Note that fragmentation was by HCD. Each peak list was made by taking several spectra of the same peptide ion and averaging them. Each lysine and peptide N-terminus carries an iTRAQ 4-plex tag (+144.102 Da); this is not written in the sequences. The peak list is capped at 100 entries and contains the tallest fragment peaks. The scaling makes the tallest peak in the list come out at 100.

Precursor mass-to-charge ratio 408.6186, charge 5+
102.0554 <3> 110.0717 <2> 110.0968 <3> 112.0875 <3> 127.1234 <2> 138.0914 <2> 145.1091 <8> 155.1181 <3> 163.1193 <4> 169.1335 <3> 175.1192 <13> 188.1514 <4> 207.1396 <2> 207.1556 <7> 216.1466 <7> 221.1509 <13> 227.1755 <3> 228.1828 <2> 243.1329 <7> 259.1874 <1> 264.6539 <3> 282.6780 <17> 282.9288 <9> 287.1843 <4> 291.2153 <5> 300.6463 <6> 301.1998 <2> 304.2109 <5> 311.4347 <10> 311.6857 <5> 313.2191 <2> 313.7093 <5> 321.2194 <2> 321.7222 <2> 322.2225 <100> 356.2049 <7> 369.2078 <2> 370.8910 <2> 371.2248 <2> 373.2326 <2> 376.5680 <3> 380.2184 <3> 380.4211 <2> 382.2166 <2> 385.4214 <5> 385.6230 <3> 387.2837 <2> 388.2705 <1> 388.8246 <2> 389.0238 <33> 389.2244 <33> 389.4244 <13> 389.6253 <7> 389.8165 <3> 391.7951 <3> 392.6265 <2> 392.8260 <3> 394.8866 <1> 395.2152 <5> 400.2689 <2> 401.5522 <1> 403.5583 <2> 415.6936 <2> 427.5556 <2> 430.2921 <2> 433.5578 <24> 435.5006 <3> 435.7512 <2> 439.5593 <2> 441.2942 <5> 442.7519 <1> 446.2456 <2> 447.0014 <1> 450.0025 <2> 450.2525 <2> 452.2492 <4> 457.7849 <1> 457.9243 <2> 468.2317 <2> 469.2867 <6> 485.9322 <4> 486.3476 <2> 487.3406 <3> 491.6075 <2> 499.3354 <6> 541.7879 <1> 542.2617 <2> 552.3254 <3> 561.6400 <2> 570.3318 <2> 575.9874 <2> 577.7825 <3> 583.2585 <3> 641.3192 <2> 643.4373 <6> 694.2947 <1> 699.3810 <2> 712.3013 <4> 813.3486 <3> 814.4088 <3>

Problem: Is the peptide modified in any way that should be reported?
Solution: The answer is yes: phosphorylation on S3.

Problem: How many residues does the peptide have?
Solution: 15 amino acid residues.

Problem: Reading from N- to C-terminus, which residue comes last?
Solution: Arginine (R)

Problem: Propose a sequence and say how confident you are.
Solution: AAS[Phospho]LTEDRGRDPVKR (confidence 0.95)

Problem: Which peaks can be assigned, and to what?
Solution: 102.06 imm. E, 112.09 imm. R-17, 145.11 tag ion, 175.12 y1, 188.15 a1, 216.15 b1, 259.19 a2, 287.18 b2, 313.71 y4-17^2, 322.22 y4^2, 356.20 b3-98, 371.22 y5-17^2, 376.57 y8^3, 389.02 precursor-98^5, 389.22 precursor-98^5 iso1, 389.42 precursor-98^5 iso2, 389.63 precursor-98^5 iso3, 430.29 y2-17, 457.78 y6^2, 457.92 y10^3, 469.29 b4-98, 491.61 y11^3, 570.33 b5-98, 643.44 y4, 699.38 b6-98, 814.41 b7-98

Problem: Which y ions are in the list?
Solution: y1, y4, y6, y8, y10 and y11.

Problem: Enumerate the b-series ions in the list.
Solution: b1 and b2.